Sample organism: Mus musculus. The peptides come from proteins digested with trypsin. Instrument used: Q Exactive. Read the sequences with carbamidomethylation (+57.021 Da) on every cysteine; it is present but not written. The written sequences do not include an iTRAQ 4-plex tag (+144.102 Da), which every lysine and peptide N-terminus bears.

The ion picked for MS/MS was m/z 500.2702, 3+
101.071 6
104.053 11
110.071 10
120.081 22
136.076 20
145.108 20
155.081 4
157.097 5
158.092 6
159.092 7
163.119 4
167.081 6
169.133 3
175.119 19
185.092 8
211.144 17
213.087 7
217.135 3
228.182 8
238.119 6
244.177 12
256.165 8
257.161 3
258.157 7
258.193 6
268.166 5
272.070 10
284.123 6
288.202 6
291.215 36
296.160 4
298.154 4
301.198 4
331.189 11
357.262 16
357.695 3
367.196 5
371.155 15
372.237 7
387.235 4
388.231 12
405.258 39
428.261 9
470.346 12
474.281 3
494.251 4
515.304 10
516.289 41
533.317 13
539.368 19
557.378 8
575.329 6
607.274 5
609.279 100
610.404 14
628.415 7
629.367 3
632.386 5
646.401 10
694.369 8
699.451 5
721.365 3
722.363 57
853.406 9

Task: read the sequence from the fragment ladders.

The precursor, m/z 500.2702 with charge state 3+, has neutral mass 1497.789 Da.

Take water plus a proton (19.018) as the start and read the y series from the C-terminus:
y1 291.215: +272.197 = K(+144.10)
y2 405.258: +114.043 = N
y3 533.317: +128.059 = Q
y4 646.401: +113.084 = L/I
Difference between MH+ and the last y ion: 852.40 = a stretch that the mass alone does not identify

b fragments, read from the N-terminus, starting with one proton (1.007):
b1 331.189: +330.182 = W with the terminal +144.10
b2 494.251: +163.062 = Y
b3 609.279: +115.028 = D
b4 722.363: +113.084 = L/I
b5 853.406: +131.043 = M

Peptide match WYDLMIQNK; calc. mass 1497.789 Da. Telling L from I takes more than these masses.

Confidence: 0.99
Fragment ions: {"609.279": "b3", "722.363": "b4", "516.289": "y3-NH3", "405.258": "y2", "291.215": "y1", "136.076": "imm. Y", "145.108": "intact tag", "533.317": "y3", "388.231": "y2-NH3", "331.189": "b1", "104.053": "imm. M", "646.401": "y4", "515.304": "y3-H2O", "853.406": "b5", "694.369": "a4", "159.092": "imm. W", "101.071": "imm. Q", "494.251": "b2"}